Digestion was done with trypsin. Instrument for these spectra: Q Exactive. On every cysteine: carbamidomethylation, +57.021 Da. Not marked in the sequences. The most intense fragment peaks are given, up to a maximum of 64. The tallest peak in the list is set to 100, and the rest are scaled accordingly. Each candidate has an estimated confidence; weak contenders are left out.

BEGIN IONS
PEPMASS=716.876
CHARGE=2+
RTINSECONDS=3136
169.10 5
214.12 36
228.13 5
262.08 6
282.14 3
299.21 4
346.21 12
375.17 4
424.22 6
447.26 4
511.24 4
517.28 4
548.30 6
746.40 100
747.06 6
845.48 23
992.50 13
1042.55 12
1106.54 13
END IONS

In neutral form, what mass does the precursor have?
1431.737 Da. Working: subtract the proton mass 1.00728 from the m/z, then multiply by 2.

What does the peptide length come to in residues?
The peptide is 15 residues long.

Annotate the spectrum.
214.12: b3; 228.13: internal-LN; 262.08: internal-NM[+15.9949]; 346.21: y4; 375.17: internal-LNM[+15.9949]; 424.22: b5-17; 447.26: y5; 548.30: y6; 746.40: y8; 845.48: y9; 992.50: y10; 1042.55: y11-64; 1106.54: y11

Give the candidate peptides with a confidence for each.
AAALNM[+15.9949]VPTTTGAAK
Assignment confidence: almost certain

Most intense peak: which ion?
You are looking at y8 at m/z 746.40, which corresponds to the last 8 residues (PTTTGAAK), charge 1+.

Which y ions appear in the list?
y4, y5, y6, y8, y9, y10 and y11.

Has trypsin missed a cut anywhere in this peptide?
There are none.

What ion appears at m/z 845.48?
m/z 845.48 is y9: the last 9 residues (VPTTTGAAK), charge 1+.